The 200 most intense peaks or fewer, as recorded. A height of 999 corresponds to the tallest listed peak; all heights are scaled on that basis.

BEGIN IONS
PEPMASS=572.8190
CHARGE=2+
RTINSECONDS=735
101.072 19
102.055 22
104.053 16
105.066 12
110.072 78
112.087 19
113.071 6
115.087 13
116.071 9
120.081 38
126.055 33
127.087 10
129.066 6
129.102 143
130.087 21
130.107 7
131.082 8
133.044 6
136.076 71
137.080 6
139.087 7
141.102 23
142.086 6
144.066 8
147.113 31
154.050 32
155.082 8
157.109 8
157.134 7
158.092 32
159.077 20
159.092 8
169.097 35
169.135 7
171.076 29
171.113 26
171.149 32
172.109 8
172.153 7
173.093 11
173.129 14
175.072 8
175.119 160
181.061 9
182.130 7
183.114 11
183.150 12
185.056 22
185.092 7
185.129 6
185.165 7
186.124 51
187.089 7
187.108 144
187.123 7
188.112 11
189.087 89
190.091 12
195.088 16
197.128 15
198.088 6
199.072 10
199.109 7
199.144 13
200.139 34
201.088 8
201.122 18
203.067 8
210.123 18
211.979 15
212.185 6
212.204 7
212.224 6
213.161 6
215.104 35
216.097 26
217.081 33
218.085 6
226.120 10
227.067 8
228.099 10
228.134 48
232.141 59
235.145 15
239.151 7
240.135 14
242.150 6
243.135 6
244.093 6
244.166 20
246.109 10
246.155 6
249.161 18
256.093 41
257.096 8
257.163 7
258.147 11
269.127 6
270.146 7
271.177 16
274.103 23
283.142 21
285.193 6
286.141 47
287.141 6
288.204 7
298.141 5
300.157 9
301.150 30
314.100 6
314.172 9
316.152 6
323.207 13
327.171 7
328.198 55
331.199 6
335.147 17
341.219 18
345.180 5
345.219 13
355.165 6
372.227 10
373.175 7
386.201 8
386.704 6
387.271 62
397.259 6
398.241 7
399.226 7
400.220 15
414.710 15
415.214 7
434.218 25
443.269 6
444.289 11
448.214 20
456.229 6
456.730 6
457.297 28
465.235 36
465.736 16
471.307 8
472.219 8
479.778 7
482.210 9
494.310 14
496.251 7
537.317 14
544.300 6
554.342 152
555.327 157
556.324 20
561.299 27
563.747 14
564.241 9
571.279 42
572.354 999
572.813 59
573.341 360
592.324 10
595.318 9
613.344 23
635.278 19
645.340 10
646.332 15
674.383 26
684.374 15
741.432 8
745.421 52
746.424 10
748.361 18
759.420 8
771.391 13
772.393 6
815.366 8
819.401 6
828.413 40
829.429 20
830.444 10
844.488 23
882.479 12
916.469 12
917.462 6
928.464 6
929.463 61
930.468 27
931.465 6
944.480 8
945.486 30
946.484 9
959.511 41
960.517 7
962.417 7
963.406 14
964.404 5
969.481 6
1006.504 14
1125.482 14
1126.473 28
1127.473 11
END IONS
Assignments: y1 175.12 | y2 232.14 | y7 745.42 | b2 186.12 | y9 959.51 | b2-NH3 169.10 | y1-NH3 158.09 | b3 301.15 | y5 561.30 | y6 674.38 | y8 844.49 | b3-H2O 283.14 | y4 448.21 | imm(R-NH3) 112.09 | b4 400.22 | y7 M+1 746.42 | y1-H2O 157.11 | y9 M+1 960.52
Candidate: GKDVALLTDGR
Confidence in the match: secure
Modifications: none | Molecular formula: C48H85N15O17 | Calculated mass: 1143.6248 Da | Precursor mass error: -1.2 ppm | Cleavages seen: 8 of 10 | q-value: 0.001 | Protein match: Dihydroxy-acid dehydratase, mitochondrial (ILV3, P39522) | Location: 488-498 | Observed mass: 1143.623 Da | Residues whose order the peaks leave open: G1-K2, T8-D9

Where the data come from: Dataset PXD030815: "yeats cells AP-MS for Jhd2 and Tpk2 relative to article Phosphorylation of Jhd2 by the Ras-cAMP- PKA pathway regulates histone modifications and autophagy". Derived from Saccharomyces cerevisiae. enzyme=trypsin. Data were collected with HCD fragmentation on Q Exactive HF.